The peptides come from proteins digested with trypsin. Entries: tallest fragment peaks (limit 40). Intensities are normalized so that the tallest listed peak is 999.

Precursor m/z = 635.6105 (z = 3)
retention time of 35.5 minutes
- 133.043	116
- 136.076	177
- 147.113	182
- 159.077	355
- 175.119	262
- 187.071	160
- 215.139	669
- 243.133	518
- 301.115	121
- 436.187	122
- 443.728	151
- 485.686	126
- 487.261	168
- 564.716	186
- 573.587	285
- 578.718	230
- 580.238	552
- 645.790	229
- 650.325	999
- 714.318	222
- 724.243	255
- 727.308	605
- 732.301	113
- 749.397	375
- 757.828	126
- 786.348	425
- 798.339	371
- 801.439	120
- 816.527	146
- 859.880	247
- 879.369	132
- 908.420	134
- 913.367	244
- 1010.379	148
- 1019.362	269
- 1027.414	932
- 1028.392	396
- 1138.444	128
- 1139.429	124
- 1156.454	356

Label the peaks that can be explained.
y1 175.119
y4 487.261
y5 650.325
y6 749.397
y7++ 443.728
y11++ 645.790
y12++ 714.318
y13++ 757.828
y14++ 786.348
y15++ 859.880
y15+++ 573.587
b2 187.071
b10 1019.362
b11++ 578.718
a2 159.077
imm(Y) 136.076

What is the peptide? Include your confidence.
DAFGSHSDSDHVYNTPR 99%